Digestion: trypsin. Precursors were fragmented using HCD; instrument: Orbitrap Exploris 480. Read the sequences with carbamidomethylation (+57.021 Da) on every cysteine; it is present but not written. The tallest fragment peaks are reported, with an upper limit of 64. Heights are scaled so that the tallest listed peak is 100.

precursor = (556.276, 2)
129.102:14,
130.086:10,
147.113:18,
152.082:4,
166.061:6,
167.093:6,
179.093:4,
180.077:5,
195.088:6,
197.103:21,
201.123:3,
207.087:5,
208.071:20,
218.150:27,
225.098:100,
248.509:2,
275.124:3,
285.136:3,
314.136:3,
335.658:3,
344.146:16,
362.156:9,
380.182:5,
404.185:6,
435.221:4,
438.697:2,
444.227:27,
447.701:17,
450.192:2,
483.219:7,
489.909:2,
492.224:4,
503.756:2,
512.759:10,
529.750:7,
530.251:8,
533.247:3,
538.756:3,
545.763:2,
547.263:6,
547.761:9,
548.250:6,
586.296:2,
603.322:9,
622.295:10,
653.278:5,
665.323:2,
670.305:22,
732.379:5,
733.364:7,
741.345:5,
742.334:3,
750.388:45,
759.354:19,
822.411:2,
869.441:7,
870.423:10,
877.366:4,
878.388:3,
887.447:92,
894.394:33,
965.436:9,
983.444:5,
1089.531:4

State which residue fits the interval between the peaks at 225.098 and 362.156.
The difference is 137.058, which corresponds to histidine (H), residue mass 137.059.

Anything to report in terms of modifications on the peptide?
No reportable modification.

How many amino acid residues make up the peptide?
Residue count: 9.

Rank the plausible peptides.
1) SHHFRNDAK | 90%

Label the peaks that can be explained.
m/z 129.102: y1-H2O+
m/z 130.086: y1-NH3+
m/z 147.113: y1+
m/z 197.103: a2+
m/z 201.123: y2-NH3+
m/z 207.087: b2-H2O+
m/z 218.150: y2+
m/z 225.098: b2+
m/z 275.124: HH internal
m/z 285.136: HF internal
m/z 344.146: b3-H2O+
m/z 362.156: b3+
m/z 435.221: y7-H2O++
m/z 438.697: b7-H2O++
m/z 444.227: y7++
m/z 447.701: b7++
m/z 483.219: b8++
m/z 503.756: y8-H2O++
m/z 512.759: y8++
m/z 533.247: FRND internal
m/z 547.263: p-H2O++
m/z 547.761: p-NH3++
m/z 586.296: y5-NH3+
m/z 603.322: y5+
m/z 665.323: b5+
m/z 732.379: y6-H2O+
m/z 733.364: y6-NH3+
m/z 750.388: y6+
m/z 869.441: y7-H2O+
m/z 870.423: y7-NH3+
m/z 877.366: b7-NH3+
m/z 887.447: y7+
m/z 894.394: b7+
m/z 965.436: b8+

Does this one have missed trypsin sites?
Missed sites: 1, after R5.

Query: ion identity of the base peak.
m/z 225.098 is b2+: the first 2 residues (SH), charge 1+.

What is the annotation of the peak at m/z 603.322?
m/z 603.322 corresponds to y5+, i.e. the last 5 residues (RNDAK), charge 1+.

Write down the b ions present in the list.
b2, b3, b5, b7 and b8.